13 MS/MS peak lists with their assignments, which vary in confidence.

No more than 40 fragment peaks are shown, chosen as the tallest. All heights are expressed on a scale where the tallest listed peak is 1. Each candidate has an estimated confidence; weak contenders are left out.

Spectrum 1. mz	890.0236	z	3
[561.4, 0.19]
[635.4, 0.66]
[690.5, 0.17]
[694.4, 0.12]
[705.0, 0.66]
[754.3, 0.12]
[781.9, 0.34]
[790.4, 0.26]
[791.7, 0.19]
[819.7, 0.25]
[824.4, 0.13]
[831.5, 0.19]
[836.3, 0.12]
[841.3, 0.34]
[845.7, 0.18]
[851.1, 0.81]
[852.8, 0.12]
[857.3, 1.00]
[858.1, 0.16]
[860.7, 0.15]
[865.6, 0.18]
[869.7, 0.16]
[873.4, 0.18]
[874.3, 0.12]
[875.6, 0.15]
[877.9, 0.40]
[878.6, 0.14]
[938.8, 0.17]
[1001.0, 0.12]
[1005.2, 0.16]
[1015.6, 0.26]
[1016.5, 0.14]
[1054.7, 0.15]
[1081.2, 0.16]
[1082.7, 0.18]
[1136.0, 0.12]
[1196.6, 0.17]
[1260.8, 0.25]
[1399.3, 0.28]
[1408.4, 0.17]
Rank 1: no confident match

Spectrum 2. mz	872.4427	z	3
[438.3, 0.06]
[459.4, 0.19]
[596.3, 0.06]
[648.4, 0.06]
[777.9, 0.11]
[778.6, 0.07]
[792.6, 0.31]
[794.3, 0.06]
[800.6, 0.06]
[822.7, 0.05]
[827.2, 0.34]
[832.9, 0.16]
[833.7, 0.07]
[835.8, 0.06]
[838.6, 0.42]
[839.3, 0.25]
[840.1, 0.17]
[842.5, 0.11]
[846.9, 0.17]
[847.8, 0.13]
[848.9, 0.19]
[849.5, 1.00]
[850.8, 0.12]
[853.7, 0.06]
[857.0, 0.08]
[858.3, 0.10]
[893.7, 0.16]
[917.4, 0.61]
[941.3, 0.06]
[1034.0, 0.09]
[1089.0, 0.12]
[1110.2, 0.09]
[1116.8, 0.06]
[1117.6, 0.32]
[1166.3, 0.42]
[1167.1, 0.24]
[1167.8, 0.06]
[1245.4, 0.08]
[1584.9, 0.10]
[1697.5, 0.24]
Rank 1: GIPLPTGDTS(ph)PEPELLPGDPLPPPK as its M+1 isotope
P(correct): 90%
Calculated monoisotopic mass: 2613.2979 Da
Identified fragments: y4 (438.3), y6 (648.4), y9 (917.4), y9(2+) (459.4), y21(2+) (1117.6), b12 (1245.4), b15(2+) (792.6), b16 (1697.5), b16(2+) (849.5), y16-H3PO4(2+) (832.9), y18-H3PO4(2+) (941.3), b16-H3PO4(2+) (800.6), b17-H3PO4(2+) (848.9), b21(2+) or b22-H3PO4(2+) (1089.0), p-H3PO4(3+) (839.3)

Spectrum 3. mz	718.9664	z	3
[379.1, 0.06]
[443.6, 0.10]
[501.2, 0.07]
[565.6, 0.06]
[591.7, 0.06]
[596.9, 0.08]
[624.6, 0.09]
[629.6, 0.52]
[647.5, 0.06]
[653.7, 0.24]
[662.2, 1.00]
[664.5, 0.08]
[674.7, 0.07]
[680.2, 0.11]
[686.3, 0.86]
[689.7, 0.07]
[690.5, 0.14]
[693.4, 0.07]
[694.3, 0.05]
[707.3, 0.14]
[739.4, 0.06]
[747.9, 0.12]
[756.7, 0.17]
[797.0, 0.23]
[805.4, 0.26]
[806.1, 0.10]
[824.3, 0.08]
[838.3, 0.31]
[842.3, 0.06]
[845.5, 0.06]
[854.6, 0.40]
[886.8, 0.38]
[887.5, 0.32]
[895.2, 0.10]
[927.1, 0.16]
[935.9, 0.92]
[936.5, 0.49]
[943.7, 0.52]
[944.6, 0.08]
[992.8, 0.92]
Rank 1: not identified

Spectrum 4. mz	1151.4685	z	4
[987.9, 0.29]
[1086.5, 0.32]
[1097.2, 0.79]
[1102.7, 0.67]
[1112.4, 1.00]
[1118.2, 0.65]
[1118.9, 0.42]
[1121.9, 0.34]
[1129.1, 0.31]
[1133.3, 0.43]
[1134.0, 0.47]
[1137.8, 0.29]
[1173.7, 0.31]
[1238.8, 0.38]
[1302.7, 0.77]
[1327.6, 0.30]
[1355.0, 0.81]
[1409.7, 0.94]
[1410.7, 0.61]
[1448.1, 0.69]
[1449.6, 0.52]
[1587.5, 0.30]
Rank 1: not identified

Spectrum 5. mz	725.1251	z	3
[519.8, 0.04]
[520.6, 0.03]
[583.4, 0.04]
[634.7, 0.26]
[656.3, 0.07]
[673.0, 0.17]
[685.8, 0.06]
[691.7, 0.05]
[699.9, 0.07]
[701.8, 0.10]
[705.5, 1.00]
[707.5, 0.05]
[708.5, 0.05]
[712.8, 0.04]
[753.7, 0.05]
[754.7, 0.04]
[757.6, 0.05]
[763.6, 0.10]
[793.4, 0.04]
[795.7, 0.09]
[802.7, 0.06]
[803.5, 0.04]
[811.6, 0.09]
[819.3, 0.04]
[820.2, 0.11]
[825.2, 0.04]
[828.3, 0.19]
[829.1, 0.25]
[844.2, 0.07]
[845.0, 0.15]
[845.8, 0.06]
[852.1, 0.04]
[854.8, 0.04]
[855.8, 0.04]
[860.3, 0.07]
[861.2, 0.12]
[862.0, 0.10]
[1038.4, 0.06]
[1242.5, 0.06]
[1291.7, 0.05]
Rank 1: no peptide assigned

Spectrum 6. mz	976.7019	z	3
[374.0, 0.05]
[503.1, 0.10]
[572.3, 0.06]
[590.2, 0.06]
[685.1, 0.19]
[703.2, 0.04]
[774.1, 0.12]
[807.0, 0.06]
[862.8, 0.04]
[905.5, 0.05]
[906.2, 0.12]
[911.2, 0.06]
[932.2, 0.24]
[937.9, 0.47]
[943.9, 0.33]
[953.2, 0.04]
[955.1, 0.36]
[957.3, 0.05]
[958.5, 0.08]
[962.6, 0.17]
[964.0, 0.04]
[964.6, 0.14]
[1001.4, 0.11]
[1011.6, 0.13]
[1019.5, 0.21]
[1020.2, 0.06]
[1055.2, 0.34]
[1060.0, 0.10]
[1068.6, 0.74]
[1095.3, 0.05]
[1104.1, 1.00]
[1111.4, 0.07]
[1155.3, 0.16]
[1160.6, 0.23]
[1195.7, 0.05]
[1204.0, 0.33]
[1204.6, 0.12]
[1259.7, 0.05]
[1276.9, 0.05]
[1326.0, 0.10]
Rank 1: none found

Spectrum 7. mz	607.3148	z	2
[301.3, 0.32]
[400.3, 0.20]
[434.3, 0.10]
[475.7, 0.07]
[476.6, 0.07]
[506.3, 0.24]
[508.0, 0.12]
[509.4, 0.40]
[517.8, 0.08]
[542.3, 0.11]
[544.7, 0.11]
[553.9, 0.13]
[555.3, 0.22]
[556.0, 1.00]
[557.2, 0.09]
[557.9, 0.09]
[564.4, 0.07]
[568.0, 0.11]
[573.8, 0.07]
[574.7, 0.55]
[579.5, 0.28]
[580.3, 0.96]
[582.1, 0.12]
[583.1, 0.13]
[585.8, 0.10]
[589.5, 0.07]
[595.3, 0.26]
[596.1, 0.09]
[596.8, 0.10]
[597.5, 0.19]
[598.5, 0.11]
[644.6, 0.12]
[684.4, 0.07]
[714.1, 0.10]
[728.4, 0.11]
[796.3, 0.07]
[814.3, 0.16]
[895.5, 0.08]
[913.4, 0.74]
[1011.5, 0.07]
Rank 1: DSPSVWAAVPGK
P(correct): 85%
Other candidates: another sequence or form (prob. 15%)
Calculated monoisotopic mass: 1212.6139 Da
Precursor error: +1.0 ppm
Identified fragments: y3 (301.3), y4 (400.3), y6 (542.3), y7 (728.4), y10 (1011.5), y10(2+) (506.3), b8 (814.3), b9 (913.4), b8-H2O (796.3), b9-H2O (895.5)

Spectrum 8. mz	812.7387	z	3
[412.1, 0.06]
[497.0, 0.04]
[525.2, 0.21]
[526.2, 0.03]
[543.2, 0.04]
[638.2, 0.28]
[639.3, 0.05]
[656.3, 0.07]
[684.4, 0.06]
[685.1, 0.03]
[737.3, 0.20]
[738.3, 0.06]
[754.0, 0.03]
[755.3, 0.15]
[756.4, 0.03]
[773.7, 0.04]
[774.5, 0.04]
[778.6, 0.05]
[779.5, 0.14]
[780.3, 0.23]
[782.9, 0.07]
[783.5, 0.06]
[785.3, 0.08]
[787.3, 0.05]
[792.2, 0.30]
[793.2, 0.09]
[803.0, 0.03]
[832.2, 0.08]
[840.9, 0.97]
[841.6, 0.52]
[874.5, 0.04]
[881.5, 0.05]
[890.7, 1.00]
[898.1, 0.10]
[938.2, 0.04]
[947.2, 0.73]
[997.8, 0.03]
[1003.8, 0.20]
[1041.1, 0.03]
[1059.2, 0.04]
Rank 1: no peptide assigned

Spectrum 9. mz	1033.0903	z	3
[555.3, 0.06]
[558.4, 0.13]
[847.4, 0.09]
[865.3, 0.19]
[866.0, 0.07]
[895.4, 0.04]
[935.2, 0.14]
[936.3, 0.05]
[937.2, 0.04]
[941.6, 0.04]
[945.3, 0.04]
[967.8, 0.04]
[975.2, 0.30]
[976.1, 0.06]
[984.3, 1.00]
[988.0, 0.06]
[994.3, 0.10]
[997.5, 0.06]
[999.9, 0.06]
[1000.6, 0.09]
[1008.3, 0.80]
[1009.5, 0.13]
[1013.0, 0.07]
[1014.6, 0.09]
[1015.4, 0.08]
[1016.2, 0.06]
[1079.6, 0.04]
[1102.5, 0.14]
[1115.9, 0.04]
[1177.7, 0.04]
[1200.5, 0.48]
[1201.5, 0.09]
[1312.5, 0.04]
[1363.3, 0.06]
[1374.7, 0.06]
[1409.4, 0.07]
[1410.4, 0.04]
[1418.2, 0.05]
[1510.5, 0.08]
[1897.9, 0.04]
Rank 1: TISIDENMEPSPTGDFYPS(ph)PNS(ph)PAAGSR
P(correct): 55%
Other candidates: another sequence or form (prob. 45%)
Identified fragments: y6 (558.4), y11 (1200.5), y12 (1363.3), y13 (1510.5), y18(2+) (984.3), b17 (1897.9), y18-H3PO4(2+) (935.2), y11-H3PO4 or a10 (1102.5), p-H3PO4(3+) (1000.6), y11 13C (1201.5)

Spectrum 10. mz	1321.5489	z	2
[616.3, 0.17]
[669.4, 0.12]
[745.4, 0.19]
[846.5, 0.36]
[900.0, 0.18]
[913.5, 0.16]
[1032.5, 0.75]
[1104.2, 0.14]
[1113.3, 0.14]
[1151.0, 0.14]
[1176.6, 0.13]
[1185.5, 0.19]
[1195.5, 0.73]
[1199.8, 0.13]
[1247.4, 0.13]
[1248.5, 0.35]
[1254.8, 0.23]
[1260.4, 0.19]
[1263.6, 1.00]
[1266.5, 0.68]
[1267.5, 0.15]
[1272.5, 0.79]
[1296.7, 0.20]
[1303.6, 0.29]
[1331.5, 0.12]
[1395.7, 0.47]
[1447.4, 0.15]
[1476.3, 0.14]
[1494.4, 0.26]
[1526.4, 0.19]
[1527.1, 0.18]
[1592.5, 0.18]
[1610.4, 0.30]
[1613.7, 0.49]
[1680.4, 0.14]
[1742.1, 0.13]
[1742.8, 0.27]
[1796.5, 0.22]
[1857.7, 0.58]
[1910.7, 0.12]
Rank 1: SSS(ph)QDSLDESMEAYWTELENIK
P(correct): 60%
Other candidates: SS(ph)SQDSLDESMEAYWTELENIK (prob. 20%); SSSQDS(ph)LDESMEAYWTELENIK (prob. 10%); S(ph)SSQDSLDESMEAYWTELENIK (prob. 5%)
Too few site-determining ions to place the modification firmly.
Identified fragments, taking the likeliest candidate: y5 (616.3), y6 (745.4), y7 (846.5), y8 (1032.5), y9 (1195.5), y10 (1266.5), y11 (1395.7), y13 (1613.7), y14 (1742.8), y15 (1857.7), y19(2+) (1151.0), b8 (900.0), b11 (1247.4), b13 (1447.4), b14 (1610.4), b15 (1796.5), y10-H2O (1248.5), y20-H3PO4(2+) (1185.5), b14-H2O (1592.5), p-H3PO4(2+) (1272.5), y10 13C (1267.5)

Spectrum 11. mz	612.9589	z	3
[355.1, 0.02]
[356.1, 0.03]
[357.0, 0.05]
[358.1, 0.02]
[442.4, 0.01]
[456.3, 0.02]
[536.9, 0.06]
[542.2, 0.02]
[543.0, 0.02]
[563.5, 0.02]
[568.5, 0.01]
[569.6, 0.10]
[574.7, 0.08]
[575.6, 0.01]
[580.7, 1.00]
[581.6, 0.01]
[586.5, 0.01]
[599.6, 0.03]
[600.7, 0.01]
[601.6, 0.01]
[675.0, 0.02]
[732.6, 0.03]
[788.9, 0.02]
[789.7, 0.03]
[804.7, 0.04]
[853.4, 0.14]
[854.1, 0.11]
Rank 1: ASSRAS(ph)SRPRPDDLEI
P(correct): 30%
Other candidates: ASS(ph)RASSRPRPDDLEI (prob. 25%); AS(ph)SRASSRPRPDDLEI (prob. 20%); ASSRASS(ph)RPRPDDLEI (prob. 10%)
Too few site-determining ions to place the modification firmly.
Identified fragments, taking the likeliest candidate: y10(2+) (599.6), b12(2+) (675.0), b13(2+) (732.6), b14(2+) (788.9), b15(2+) (853.4), b15(3+) (569.6), b15-H3PO4(2+) (804.7), p-H3PO4(3+) (580.7)

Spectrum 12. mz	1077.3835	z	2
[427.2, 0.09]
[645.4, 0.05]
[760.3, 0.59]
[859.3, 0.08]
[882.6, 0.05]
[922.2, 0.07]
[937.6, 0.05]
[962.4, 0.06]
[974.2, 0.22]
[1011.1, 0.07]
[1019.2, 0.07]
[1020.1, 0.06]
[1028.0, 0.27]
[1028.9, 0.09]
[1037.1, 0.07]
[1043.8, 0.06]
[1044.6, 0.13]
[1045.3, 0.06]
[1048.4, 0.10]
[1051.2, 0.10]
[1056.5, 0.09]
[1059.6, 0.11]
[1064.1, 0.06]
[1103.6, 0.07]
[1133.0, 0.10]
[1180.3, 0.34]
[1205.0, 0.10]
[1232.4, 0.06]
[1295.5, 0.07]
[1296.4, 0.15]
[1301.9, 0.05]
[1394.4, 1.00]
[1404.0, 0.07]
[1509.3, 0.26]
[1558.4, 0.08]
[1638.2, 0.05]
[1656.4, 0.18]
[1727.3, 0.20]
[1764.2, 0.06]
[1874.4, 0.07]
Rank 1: Y(ph)FAESDEEEDVDFAM(ox)FN
P(correct): 85%
Other candidates: YFAES(ph)DEEEDVDFAM(ox)FN (prob. 15%)
Too few site-determining ions to place the modification firmly.
Calculated monoisotopic mass: 2152.7497 Da
Precursor error: +1.3 ppm
Identified fragments, taking the likeliest candidate: y3 (427.2), y5 (645.4), y6 (760.3), y7 (859.3), y8 (974.2), y10 (1232.4), b7 (922.2), b8 (1051.2), b9 (1180.3), b10 (1295.5), b11 (1394.4), b12 (1509.3), b13 (1656.4), b14 (1727.3), b15 (1874.4)

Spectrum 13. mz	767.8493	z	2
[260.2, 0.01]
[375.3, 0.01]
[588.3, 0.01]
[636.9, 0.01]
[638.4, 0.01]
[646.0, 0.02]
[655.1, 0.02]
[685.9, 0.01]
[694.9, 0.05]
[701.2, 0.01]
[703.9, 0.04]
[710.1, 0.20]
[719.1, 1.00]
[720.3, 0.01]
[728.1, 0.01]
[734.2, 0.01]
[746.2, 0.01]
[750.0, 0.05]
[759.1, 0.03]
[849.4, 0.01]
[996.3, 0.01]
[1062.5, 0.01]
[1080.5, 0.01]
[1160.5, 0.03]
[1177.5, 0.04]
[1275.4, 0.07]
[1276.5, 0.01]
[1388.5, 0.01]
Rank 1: RKS(ph)SFSNSADDIK
P(correct): 50%
Other candidates: RKSS(ph)FSNSADDIK (prob. 40%)
Too few site-determining ions to place the modification firmly.
Identified fragments, taking the likeliest candidate: y2 (260.2), b10 (1160.5), b11 (1275.4), b12(2+) (694.9), b5-H3PO4 (588.3), b10-H3PO4 (1062.5), b11-H3PO4 (1177.5), p-H3PO4(2+) (719.1), p-H2O(2+) (759.1), b11 13C (1276.5)

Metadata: Sample source (organism): Mus musculus. Enzyme: trypsin. The mass spectrometer used for acquisition was LTQ Orbitrap. Fragment masses are of low resolution, good to about 0.5 m/z.